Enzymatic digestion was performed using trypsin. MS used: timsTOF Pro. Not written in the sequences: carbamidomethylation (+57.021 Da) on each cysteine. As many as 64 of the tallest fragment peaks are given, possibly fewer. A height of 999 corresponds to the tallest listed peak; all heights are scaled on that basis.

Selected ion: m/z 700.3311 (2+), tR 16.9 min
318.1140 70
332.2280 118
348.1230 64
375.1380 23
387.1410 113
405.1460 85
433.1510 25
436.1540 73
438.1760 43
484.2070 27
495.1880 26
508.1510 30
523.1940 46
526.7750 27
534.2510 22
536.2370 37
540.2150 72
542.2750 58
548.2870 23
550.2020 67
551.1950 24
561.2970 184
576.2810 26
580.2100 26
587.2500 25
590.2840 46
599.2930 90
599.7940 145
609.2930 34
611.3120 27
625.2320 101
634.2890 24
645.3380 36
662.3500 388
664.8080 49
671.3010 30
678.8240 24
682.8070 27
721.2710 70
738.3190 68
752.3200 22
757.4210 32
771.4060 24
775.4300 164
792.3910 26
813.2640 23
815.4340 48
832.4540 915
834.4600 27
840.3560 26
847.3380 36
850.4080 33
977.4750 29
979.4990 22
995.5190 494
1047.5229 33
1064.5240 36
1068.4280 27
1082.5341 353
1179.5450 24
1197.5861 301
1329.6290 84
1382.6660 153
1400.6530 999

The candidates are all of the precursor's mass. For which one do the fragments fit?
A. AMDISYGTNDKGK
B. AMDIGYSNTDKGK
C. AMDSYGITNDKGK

Final answer: C, AMDSYGITNDKGK.

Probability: 0.99
Peak identities:
  318.1140 b3
  332.2280 y3
  387.1410 b4-18
  405.1460 b4
  550.2020 b5-18
  561.2970 y5
  590.2840 y11-18^2
  599.2930 y11^2
  625.2320 b6
  662.3500 y6
  664.8080 y12^2
  738.3190 b7
  757.4210 y7-18
  775.4300 y7
  815.4340 y8-17
  832.4540 y8
  995.5190 y9
  1064.5240 y10-18
  1068.4280 b10
  1082.5341 y10
  1179.5450 y11-18
  1197.5861 y11